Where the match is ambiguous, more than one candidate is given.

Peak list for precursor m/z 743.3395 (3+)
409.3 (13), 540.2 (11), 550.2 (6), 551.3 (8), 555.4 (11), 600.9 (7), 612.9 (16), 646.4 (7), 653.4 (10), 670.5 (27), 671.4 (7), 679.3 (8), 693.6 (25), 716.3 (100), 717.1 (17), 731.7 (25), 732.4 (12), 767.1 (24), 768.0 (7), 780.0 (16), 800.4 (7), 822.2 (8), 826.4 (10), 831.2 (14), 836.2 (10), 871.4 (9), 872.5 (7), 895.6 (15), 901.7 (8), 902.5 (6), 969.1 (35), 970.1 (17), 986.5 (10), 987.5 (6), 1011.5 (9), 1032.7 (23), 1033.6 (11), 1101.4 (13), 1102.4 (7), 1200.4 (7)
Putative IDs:
1. QYFEQFGKVDDAM[Oxidation]LMFDK (90%)
2. QYFEQFGKVDDAMLM[Oxidation]FDK (5%)
Modified residues: oxidation on M13
Elemental formula: C101H146N22O31S2
Mass error: +0.0 ppm
Neutral mass: 2226.997 Da
Stretches of unproven order: Q1-Y2, G7-K8, F16-K18
Fragment ions, taking the likeliest candidate: 409.3 y3+; 540.2 y4+; 653.4 y5+; 800.4 y6+; 871.4 y7+; 986.5 y8+; 1101.4 y9+; 1200.4 y10+; 600.9 y10++; 693.6 y12++; 767.1 y13++; 831.2 y14++; 895.6 y15++; 969.1 y16++; 646.4 y16+++; 550.2 b4-H2O+; 826.4 b6-NH3+; 1011.5 b8-NH3+; 555.4 b9-H2O++; 612.9 b10-H2O++; 670.5 b11-H2O++; 1032.7 b17-H2O++; 987.5 y8+ iso1; 1102.4 y9+ iso1

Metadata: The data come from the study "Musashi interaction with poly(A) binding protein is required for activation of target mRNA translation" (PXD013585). The biological material was derived from Xenopus laevis. Sample details: material: oocytes; extract: glutathione pull-down, in-gel tryptic digest. Digestion was done with trypsin. Measurements were performed with LTQ Orbitrap Velos as the instrument. Low-resolution MS/MS; allow 0.5 m/z on fragment masses.